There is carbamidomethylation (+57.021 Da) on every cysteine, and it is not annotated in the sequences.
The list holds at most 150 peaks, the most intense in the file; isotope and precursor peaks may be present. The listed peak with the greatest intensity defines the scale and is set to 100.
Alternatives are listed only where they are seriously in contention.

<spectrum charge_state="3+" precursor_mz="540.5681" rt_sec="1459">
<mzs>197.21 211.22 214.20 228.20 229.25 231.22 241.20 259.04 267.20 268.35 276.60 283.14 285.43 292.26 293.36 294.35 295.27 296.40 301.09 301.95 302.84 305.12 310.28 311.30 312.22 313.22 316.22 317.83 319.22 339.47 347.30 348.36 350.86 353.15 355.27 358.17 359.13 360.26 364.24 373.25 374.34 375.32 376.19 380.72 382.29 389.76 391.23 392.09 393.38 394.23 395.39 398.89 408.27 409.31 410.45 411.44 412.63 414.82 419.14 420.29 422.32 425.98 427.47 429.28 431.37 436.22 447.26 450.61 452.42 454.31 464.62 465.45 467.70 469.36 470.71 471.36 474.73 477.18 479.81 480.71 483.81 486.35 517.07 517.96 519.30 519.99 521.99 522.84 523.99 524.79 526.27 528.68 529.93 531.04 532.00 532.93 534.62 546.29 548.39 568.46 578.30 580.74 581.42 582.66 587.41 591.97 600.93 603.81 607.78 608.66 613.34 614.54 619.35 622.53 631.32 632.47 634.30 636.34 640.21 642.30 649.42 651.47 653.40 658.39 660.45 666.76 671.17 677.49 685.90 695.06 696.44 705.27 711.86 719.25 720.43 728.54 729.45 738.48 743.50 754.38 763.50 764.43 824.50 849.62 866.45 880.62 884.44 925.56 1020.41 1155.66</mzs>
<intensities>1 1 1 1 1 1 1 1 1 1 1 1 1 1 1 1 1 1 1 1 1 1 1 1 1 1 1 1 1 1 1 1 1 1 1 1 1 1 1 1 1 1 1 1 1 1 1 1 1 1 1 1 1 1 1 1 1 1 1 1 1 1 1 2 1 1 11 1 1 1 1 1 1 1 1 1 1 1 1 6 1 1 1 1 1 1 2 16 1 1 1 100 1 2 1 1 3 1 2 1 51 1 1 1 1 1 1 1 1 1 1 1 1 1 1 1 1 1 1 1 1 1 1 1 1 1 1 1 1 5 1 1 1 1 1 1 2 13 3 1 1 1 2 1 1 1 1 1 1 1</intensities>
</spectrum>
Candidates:
* GSSSKW(ox)M(ox)EFQDSAK: tentative
Observed mass: 1618.682 Da
Peak identities: 447.26 -> b5, 521.99 -> y13^3, 534.62 -> parent-18^3, 578.30 -> y9-18^2, 695.06 -> y11^2, 738.48 -> y12^2

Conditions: The sample was prepared from Arabidopsis thaliana. Experimental condition: material: recombinant phototropin2 protein; genotype: kinase-dead Phot2 (Phot2-DN). The proteins were cleaved with trypsin. Fragmentation was carried out by CID, with LTQ Orbitrap as the instrument. Fragments were measured at unit resolution, so match them within 0.5 m/z.